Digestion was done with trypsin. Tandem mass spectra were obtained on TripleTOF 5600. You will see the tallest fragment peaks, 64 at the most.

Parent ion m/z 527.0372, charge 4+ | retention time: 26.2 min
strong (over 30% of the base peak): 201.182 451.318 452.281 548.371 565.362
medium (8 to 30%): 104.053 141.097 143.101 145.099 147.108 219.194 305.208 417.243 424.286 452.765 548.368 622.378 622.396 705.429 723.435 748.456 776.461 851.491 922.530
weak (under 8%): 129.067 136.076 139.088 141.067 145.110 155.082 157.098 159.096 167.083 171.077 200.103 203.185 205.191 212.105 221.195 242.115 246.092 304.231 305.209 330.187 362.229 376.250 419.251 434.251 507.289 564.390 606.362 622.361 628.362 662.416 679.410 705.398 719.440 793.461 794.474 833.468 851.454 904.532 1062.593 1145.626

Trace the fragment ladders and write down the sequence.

The 4+ precursor ion, m/z 527.0372, has neutral mass 2104.120 Da.

With water plus a proton (19.018) as the starting point, the y ladder from the C-terminus reads:
y1 451.318: +432.300 = K(+304.21)
y2 548.371: +97.053 = P
y3 662.416: +114.045 = N
y4 793.461: +131.045 = M
Last y ion to whole peptide (MH+): 1311.67 = an unresolved gap

b fragments, read from the N-terminus, starting with one proton (1.007):
b1 452.281: +451.274 = F with the terminal +304.21
b2 565.362: +113.081 = L/I
b3 622.378: +57.016 = G
b4 723.435: +101.057 = T
b5 794.474: +71.039 = A
b6 851.491: +57.017 = G
b7 922.530: +71.039 = A

Across the two ladders, b 922.530 to the complement of y 793.461: 390.14 = an unresolved gap

These steps get as far as [iTRAQ8plex]-FLGTAGA[390.14]MNPK[iTRAQ8plex], leaving the gaps open. Read L as L or I.

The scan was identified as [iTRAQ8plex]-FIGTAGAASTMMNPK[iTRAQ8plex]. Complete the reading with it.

- ASTM: calculated 390.157, observed 390.14
Peptide mass: 2104.127 Da (calculated).

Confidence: near certain
What each peak is:
mz,ion
104.05,immonium M
129.07,AG internal
200.10,AGA internal
212.11,NP internal
246.09,MN internal
424.29,a1
451.32,y1
452.28,b1
548.37,y2
565.36,b2
622.38,b3
662.42,y3
705.43,b4-18
723.44,b4
776.46,b5-18
793.46,y4
794.47,b5
833.47,b6-18
851.49,b6
904.53,b7-18
922.53,b7
1062.59,b9-18